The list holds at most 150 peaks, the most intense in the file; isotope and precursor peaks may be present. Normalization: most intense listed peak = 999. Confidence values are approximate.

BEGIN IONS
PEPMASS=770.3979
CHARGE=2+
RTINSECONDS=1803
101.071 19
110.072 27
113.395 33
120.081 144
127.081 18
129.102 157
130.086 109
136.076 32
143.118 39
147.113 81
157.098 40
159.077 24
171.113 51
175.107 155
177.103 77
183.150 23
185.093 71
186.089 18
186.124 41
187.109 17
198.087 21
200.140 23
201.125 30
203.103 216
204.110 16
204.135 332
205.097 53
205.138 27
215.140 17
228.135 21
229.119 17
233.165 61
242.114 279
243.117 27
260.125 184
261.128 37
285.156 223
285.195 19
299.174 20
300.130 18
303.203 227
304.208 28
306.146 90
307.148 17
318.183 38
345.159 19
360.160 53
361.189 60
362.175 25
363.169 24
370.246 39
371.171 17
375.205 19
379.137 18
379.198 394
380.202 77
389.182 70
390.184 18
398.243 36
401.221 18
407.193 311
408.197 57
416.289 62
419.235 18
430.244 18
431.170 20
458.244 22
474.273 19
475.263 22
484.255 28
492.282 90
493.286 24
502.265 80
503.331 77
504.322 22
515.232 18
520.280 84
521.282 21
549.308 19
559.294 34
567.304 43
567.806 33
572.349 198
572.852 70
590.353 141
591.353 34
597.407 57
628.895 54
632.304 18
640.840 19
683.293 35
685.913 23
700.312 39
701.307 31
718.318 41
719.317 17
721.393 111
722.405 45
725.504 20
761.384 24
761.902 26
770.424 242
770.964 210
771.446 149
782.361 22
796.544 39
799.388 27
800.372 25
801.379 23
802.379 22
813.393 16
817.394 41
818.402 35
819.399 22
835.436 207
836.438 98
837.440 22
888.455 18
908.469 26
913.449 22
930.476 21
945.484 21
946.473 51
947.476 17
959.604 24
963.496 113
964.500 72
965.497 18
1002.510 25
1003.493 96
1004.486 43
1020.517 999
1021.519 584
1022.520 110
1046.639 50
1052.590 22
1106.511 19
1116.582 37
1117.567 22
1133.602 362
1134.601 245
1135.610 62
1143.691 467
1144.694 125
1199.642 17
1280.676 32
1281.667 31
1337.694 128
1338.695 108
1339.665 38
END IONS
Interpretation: TTGFIGQNMSSIVGK
Estimated probability: 99%
PTMs: none
Mass error: +3.2 ppm
Share of listed intensity explained: 68%
Backbone bonds with an ion: 12 of 14
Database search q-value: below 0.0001
From protein: Transcriptional regulator GfcR (gfcR, Q6M139)
Location: 130-144
Organism: Methanococcus maripaludis
Precursor neutral mass: 1538.781 Da
What each peak is:
1020.517 → y10
1021.519 → y10 isotope
379.198 → a4
1133.602 → y11
204.135 → y2
407.193 → b4
242.114 → b3-H2O
1134.601 → y11 isotope
303.203 → y3
203.103 → b2
835.436 → y8
260.125 → b3
129.102 → y1-H2O
175.107 → a2
120.081 → imm F
590.353 → y6
1337.694 → y13
963.496 → y9
721.393 → y7
1022.520 → y10 2nd isotope
130.086 → y1-NH3
1338.695 → y13 isotope
836.438 → y8 isotope
1003.493 → y10-NH3
492.282 → a5
306.146 → int. TGF
520.280 → b5
147.113 → y1
502.265 → b5-H2O
177.103 → int. GF-CO
380.202 → a4 isotope
964.500 → y9 isotope
185.093 → b2-H2O
389.182 → b4-H2O
1135.610 → y11 2nd isotope
416.289 → y4
408.197 → b4 isotope
205.097 → int. GF
946.473 → y9-NH3
567.304 → y11++
186.124 → y2-H2O
157.098 → int. VG
318.183 → int. GFI
1116.582 → y11-NH3
261.128 → b3 isotope
559.294 → b6-H2O
591.353 → y6 isotope
567.806 → y11++ isotope
1280.676 → y12
201.125 → int. SI
304.208 → y3 isotope
205.138 → y2 isotope
243.117 → b3-H2O isotope
1002.510 → y10-H2O
159.077 → int. TG
493.286 → a5 isotope
837.440 → y8 2nd isotope
521.282 → b5 isotope
945.484 → y9-H2O
299.174 → int. IGQ
431.170 → int. GQNM
375.205 → int. GFIG
640.840 → y12++
101.071 → imm Q
285.195 → y3-H2O
965.497 → y9 2nd isotope
390.184 → b4-H2O isotope
186.089 → int. GQ
300.130 → int. GQN
187.109 → y2-NH3
947.476 → y9-NH3 isotope
307.148 → int. TGF isotope
Likely also present: GLNLPSYAKPIVLR/2 at m/z 770.96, with b2 171.113, b3 285.156, b4 398.243, y5 597.407, y6 725.504, y7 796.544, y8 959.604, y9 1046.639, y10 1143.691

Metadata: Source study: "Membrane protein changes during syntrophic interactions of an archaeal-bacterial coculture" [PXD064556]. The study's record names Nitratidesulfovibrio vulgaris str. Hildenborough and Methanococcus maripaludis S2. The peptides come from proteins digested with trypsin. Peptides were fragmented with HCD and the spectra were recorded on Orbitrap Exploris 480.